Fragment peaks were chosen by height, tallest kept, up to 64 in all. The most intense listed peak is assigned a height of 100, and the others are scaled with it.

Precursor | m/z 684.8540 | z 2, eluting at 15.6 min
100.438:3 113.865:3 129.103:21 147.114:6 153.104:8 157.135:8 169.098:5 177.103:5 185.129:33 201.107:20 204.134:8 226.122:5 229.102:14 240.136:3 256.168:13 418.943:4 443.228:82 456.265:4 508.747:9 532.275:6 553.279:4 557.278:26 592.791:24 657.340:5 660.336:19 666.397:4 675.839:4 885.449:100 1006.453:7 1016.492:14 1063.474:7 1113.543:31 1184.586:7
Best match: LAAPMPQGAGAAEGK - confident
Mods: none
Monoisotopic mass: 1367.6867 Da
Intensity explained: 89%
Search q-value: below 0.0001
Neutral mass: 1367.693 Da
Order taken from the database: L1-A2, P6-Q7, G8-A9, G10-E13
Peaks accounted for: 147.114: y1 | 204.134: y2 | 532.275: y6 | 660.336: y8 | 885.449: y10 | 443.228: y10 2+ | 1016.492: y11 | 508.747: y11 2+ | 1113.543: y12 | 557.278: y12 2+ | 1184.586: y13 | 592.791: y13 2+ | 185.129: b2 | 256.168: b3 | 129.103: y1-H2O | 157.135: a2 | 169.098: internal AP | 201.107: internal PM-CO | 226.122: internal PQ | 229.102: internal PM | 240.136: internal AAP

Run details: Digestion was done with trypsin. MS2 spectra: HCD, acquired on Orbitrap Exploris 480.